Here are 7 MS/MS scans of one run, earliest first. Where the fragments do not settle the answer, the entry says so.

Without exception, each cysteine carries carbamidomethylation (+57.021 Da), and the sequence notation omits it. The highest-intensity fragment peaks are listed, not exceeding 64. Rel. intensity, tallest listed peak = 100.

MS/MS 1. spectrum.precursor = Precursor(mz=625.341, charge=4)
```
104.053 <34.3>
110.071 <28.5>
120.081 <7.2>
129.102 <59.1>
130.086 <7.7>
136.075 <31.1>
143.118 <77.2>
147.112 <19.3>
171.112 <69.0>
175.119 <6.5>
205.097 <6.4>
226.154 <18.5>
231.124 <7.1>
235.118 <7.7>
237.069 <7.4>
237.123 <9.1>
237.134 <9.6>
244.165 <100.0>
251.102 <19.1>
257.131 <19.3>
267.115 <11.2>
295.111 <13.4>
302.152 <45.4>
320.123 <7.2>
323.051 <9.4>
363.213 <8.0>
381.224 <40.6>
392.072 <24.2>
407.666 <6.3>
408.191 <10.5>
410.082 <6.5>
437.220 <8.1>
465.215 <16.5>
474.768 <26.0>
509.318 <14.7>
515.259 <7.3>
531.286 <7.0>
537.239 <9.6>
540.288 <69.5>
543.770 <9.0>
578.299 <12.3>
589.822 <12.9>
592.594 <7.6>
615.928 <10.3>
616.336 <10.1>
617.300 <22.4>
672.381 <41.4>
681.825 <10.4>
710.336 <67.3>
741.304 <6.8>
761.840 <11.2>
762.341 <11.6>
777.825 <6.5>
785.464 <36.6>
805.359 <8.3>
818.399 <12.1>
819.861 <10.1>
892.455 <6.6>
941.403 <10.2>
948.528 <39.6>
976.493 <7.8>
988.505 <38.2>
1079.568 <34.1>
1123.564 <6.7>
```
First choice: [Acetyl]-QETLKHSGIGRAVMYLYKHPK
ID confidence: 0.90
Lower-ranked matches: none
Mods: acetylation on the N-terminus
Calculated mass: 2497.3264 Da
Intensity explained: 65%
Ions assigned:
ion	m/z
Imm-M	104.053
Imm-H	110.071
y1-H2O	129.102
y1-NH3	130.086
Imm-Y	136.075
int(GI-CO)	143.118
y1	147.112
int(GI)	171.112
y2-H2O	226.154
int(HP)	235.118
y2	244.165
int(MY-CO)	267.115
int(MY)	295.111
int(AVM)	302.152
y3-H2O	363.213
y3	381.224
int(MYL)	408.191
int(AVMY)	465.215
y7^2	474.768
y4	509.318
y8^2	540.288
y9^2	589.822
y5	672.381
y6	785.464
y7	948.528
y8	1079.568

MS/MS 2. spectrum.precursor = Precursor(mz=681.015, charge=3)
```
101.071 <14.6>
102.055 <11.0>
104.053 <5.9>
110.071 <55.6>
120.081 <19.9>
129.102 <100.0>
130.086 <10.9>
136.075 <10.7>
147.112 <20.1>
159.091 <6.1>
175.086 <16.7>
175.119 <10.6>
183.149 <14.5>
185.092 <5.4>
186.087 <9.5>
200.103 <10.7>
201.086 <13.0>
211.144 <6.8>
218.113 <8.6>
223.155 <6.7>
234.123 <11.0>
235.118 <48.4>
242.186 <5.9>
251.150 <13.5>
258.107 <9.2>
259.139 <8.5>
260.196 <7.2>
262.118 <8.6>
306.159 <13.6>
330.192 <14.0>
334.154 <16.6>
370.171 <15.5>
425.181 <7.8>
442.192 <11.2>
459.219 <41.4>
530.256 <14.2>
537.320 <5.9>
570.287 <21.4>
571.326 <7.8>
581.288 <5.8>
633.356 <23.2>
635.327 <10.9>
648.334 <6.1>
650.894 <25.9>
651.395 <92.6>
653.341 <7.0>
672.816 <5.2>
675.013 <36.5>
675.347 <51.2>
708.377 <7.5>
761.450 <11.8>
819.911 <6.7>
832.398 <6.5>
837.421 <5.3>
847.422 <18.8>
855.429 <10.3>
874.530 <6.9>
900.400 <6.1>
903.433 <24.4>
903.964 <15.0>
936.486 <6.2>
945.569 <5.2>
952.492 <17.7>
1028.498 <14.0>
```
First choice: HPLGMSESEQALKGTSQIK
ID confidence: 0.99
Lower-ranked matches: none
Mods: none
Calculated mass: 2040.0310 Da
Intensity explained: 47%
Ions assigned:
ion	m/z
Imm-Q	101.071
Imm-E	102.055
Imm-M	104.053
Imm-H	110.071
y1-H2O	129.102
y1-NH3	130.086
y1	147.112
b2	235.118
y2-H2O	242.186
y2	260.196
b3-H2O	330.192
y10^2	537.320
y6	633.356
y18^3	635.327
prec-H2O^3	675.013
prec-NH3^3	675.347
y7	761.450
y16^2	847.422
y8	874.530
y17^2	903.964
y9	945.569
y18^2	952.492

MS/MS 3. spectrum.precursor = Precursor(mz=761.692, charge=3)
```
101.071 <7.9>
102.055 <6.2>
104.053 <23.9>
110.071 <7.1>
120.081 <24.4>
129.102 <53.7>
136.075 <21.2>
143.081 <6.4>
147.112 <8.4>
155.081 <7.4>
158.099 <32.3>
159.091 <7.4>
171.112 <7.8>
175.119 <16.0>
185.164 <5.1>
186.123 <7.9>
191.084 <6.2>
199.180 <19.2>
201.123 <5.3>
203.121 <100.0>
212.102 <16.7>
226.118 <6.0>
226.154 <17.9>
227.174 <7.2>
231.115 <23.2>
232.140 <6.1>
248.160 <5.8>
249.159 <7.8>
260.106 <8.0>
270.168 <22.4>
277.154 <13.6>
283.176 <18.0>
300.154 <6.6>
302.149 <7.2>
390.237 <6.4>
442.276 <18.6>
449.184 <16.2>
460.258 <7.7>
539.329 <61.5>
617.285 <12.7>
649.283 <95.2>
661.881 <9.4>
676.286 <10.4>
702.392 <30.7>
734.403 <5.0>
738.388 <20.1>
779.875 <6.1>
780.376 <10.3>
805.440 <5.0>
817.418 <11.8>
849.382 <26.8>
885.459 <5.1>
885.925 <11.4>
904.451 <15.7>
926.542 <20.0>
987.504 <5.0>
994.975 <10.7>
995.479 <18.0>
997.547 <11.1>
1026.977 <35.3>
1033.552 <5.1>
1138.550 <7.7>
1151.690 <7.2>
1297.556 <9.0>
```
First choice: MVPGKPM[Oxidation]CVESFSDYPPLGR
ID confidence: 0.90
Lower-ranked matches: none
Mods: oxidation on M7
Calculated mass: 2282.0534 Da
Intensity explained: 45%
Ions assigned:
ion	m/z
Imm-E	102.055
Imm-M	104.053
Imm-F	120.081
Imm-Y	136.075
y1	175.119
a2	203.121
b2	231.115
y2	232.140
y5^2	270.168
int(PGK)	283.176
y4	442.276
y5	539.329
y6	702.392
y7	817.418
y8	904.451
y18-CH4SO^2	994.975
y18-CH4SO^2+i	995.479
y18^2	1026.977
y10	1138.550

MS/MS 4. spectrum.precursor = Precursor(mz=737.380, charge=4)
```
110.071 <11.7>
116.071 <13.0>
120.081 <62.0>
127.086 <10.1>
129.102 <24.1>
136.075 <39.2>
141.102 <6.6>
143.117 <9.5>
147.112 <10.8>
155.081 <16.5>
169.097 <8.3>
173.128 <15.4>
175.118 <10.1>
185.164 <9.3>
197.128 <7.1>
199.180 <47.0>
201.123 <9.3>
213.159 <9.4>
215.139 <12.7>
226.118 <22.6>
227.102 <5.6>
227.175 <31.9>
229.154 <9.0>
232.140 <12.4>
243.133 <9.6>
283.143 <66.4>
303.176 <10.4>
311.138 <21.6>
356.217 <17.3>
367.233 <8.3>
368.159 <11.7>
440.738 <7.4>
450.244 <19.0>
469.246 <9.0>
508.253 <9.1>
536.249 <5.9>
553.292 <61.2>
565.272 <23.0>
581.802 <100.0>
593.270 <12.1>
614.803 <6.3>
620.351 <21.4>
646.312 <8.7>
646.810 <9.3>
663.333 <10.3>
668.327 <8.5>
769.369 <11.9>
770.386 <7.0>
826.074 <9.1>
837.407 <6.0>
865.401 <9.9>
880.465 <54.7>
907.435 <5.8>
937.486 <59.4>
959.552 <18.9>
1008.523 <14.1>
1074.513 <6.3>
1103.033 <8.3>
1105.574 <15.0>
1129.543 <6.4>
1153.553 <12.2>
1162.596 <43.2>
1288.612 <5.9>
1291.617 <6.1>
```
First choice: [Carbamyl]-AVNGKVFDVTKGSKFYGPAGPYGIFAGR
ID confidence: 0.90
Lower-ranked matches: none
Mods: carbamylation on the N-terminus
Calculated mass: 2945.5188 Da
Intensity explained: 57%
Ions assigned:
ion	m/z
Imm-F	120.081
int(GP-CO)	127.086
Imm-Y	136.075
int(PA-CO)	141.102
int(GP)	155.081
int(PA)	169.097
int(VT-CO)	173.128
y1	175.118
int(VT)	201.123
int(GPA)	226.118
y2	232.140
y3	303.176
b3-NH3	311.138
b4-NH3	368.159
y8^2	440.738
y4	450.244
y9^2	469.246
y11^2	553.292
y12^2	581.802
y6	620.351
y13^2	663.333
y8	880.465
y9	937.486
y10	1008.523
y11	1105.574
y12	1162.596

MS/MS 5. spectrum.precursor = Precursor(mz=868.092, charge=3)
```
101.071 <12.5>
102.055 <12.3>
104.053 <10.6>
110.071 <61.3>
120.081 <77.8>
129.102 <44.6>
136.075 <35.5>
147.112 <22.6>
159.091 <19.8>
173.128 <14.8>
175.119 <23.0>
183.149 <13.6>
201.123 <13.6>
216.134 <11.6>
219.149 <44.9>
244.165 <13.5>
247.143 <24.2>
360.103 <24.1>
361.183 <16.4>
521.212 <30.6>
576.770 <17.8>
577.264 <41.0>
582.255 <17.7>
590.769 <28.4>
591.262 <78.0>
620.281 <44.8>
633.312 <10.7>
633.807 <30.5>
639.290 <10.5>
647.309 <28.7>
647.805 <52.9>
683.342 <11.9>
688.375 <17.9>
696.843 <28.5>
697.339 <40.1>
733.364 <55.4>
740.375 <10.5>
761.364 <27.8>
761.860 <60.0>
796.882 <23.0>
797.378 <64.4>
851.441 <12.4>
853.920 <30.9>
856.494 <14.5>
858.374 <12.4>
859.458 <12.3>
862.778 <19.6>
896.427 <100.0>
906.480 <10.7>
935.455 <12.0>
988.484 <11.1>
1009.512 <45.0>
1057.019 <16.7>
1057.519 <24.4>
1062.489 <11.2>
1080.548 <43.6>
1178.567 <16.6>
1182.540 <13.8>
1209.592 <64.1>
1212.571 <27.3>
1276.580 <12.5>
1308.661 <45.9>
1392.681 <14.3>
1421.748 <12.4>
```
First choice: FVN[Deamidated]QHLCGSHLVEALYLVCGER
ID confidence: 0.65
Lower-ranked matches: FVNQ[Deamidated]HLCGSHLVEALYLVCGER 0.35
Ions assigned (top candidate):
ion	m/z
Imm-Q	101.071
Imm-E	102.055
Imm-H	110.071
Imm-F	120.081
Imm-Y	136.075
y1	175.119
a2	219.149
b2	247.143
y3	361.183
y4	521.212
b10-H2O^2	582.255
b10^2	591.262
y5	620.281
b11-NH3^2	639.290
b11^2	647.805
b12^2	697.339
y6	733.364
b6	740.375
b13^2	761.860
b14^2	797.378
b15^2	853.920
y7	896.427
b16^2	935.455
y17^2	988.484
y8	1009.512
y18^2	1057.019
y18^2+i	1057.519
y9	1080.548
y20^2	1178.567
y10	1209.592
b11-H2O	1276.580
y11	1308.661
y12	1421.748

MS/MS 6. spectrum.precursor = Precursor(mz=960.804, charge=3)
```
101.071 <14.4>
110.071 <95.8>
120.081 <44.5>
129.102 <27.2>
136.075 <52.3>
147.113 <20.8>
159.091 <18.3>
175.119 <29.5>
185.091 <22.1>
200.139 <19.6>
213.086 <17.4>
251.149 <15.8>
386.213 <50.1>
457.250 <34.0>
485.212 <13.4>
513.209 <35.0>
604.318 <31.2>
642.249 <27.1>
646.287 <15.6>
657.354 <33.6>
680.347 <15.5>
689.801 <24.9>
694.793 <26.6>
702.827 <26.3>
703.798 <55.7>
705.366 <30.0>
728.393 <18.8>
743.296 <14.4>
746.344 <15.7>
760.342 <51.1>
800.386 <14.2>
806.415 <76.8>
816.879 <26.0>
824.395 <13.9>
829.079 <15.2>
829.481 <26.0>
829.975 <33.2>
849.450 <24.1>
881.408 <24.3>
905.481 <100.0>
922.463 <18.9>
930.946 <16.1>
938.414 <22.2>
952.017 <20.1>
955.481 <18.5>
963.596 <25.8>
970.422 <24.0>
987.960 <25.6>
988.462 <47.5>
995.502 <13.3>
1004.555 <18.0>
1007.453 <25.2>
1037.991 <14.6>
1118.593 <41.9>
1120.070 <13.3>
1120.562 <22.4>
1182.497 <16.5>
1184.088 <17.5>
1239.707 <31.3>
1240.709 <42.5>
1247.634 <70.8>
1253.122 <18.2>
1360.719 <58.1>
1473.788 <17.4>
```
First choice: DPYHETLNPDSHLIENVVTTFAPNR as its M+1 isotope
ID confidence: 0.90
Lower-ranked matches: none
Mods: none
Calculated mass: 2878.3886 Da
Intensity explained: 67%
Ions assigned:
ion	m/z
Imm-H	110.071
Imm-F	120.081
Imm-Y	136.075
y1	175.119
a2	185.091
b2	213.086
int(HL)	251.149
y3	386.213
y4	457.250
a4	485.212
b4	513.209
y5	604.318
b5	642.249
b12-H2O^2	694.793
b12^2	703.798
y6	705.366
y13-H2O^2	728.393
b6	743.296
b13^2	760.342
y7	806.415
b14^2	816.879
y15^2	849.450
b15^2	881.408
y8	905.481
y17^2	955.481
b8	970.422
b17^2	987.960
b17^2+i	988.462
y9	1004.555
y10	1118.593
b10	1182.497
y21^2	1184.088
y11	1247.634
y12	1360.719
y13	1473.788

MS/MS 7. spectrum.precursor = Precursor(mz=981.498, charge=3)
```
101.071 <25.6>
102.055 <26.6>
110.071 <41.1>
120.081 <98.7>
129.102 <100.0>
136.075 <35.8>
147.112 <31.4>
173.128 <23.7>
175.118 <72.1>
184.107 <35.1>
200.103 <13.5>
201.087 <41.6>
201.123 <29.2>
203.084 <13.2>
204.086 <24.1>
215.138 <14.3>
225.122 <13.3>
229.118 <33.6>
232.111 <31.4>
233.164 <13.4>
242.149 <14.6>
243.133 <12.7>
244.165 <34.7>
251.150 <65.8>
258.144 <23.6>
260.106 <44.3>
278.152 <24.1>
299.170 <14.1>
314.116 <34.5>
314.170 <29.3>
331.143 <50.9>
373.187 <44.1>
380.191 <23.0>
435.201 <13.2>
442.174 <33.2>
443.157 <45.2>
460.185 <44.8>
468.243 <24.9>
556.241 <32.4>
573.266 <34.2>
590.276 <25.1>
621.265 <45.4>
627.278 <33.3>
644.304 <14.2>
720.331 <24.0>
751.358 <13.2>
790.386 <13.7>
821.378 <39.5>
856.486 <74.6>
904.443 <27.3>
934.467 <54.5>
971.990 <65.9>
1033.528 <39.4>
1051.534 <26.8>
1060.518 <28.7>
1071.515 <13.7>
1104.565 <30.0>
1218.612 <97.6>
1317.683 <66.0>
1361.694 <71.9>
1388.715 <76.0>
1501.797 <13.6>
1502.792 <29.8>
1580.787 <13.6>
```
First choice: KVVNSCHRQMAEIAVNAVLTVADMER as its M+1 isotope
ID confidence: 0.90
Lower-ranked matches: none
Mods: only the fixed ones
Calculated mass: 2940.4732 Da
Intensity explained: 39%
Ions assigned:
ion	m/z
Imm-Q	101.071
Imm-E	102.055
Imm-H	110.071
y1	175.118
int(AEI)	314.170
int(QMA)	331.143
y3	435.201
int(QMAE)	460.185
y5	621.265
y6	720.331
y7	821.378
y8	934.467
y18-H2O^2	971.990
y9	1033.528
y10	1104.565
y11	1218.612
y12	1317.683
y13	1388.715
y14	1501.797
y14+i	1502.792

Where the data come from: The sample originates from Homo sapiens. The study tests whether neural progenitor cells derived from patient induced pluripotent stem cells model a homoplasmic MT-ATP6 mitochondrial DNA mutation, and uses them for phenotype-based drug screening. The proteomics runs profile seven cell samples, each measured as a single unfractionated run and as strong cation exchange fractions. Conditions of this sample: method: strong cation exchange fractionation; extract: strong cation exchange peptide fraction; fraction: SCX fraction X. Fragmentation technique: HCD.